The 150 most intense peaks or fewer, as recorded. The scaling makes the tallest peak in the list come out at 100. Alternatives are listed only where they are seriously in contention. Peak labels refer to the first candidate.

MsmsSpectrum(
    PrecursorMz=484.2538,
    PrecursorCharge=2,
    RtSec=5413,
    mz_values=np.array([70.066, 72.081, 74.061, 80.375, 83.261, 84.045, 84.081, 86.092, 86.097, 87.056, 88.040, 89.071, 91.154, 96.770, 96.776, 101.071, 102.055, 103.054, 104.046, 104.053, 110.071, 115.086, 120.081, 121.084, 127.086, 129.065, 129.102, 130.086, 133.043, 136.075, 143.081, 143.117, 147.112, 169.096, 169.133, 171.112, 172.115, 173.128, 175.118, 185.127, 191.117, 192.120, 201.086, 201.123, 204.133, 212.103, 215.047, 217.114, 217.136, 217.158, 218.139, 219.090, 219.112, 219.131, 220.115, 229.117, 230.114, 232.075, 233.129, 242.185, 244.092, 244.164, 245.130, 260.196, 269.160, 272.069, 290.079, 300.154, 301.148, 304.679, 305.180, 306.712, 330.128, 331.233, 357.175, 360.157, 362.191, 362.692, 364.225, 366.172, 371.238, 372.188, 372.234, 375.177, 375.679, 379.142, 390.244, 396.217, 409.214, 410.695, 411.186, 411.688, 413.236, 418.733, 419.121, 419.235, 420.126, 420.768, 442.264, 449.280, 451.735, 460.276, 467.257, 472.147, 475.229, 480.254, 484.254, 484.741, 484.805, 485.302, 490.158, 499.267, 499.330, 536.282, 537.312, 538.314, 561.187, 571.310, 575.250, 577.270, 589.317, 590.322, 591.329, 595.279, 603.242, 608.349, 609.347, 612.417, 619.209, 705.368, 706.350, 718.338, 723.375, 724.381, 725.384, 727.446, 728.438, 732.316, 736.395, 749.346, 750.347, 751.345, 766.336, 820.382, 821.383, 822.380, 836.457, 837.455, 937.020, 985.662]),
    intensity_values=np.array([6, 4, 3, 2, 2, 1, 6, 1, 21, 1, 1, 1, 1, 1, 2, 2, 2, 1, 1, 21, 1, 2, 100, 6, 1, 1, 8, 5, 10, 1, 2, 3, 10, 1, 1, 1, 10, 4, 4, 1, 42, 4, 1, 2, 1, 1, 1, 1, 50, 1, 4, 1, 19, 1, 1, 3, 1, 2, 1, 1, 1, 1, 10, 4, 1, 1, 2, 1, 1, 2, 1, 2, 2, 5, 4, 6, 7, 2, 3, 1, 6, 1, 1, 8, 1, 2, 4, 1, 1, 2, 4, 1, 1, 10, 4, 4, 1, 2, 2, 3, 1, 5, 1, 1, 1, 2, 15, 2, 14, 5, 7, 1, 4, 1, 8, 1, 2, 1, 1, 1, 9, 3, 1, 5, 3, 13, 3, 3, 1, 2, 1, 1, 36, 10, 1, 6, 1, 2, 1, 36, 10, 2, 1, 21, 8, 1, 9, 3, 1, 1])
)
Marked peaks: 147.112 (y(1)), 390.244 (y(3)), 537.312 (y(4)), 269.160 (y(4)^2), 608.349 (y(5)), 304.679 (y(5)^2), 723.375 (y(6)), 362.191 (y(6)^2), 836.457 (y(7)), 418.733 (y(7)^2), 245.130 (b(2)), 360.157 (b(3)), 129.102 (y(1)-H2O), 130.086 (y(1)-NH3), 372.234 (y(3)-H2O), 705.368 (y(6)-H2O), 706.350 (y(6)-NH3), 217.136 (a(2)), 484.254 (prec^2), 191.117 (internal AF-CO), 201.123 (internal LD-CO), 219.112 (internal AF), 229.117 (internal LD), 300.154 (internal LDA), 84.081 (imm(K-NH3)), 86.097 (imm(L/I)), 88.040 (imm(D)), 104.053 (imm(M)), 120.081 (imm(F)), 121.084 (imm(F) iso1), 192.120 (internal AF-CO iso1), 218.139 (a(2) iso1), 220.115 (internal AF iso1), 305.180 (y(5)^2 iso1), 362.692 (y(6)^2 iso1), 419.235 (y(7)^2 iso1), 538.314 (y(4) iso1), 609.347 (y(5) iso1), 724.381 (y(6) iso1), 725.384 (y(6) iso2), 837.455 (y(7) iso1)
Assignment: MLDAFSRK
Estimated confidence: 99%
Monoisotopic mass: 966.4957 Da | Measured neutral mass: 966.493 Da | Order not fixed by the main ion series: S6-R7

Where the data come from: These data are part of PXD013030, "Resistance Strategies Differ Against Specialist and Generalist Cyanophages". Recorded for this sample: organism: Synechococcus; treatment: cyanophage infection. Enzyme used for proteolysis: trypsin. Fragmentation: HCD; instrument: Q Exactive.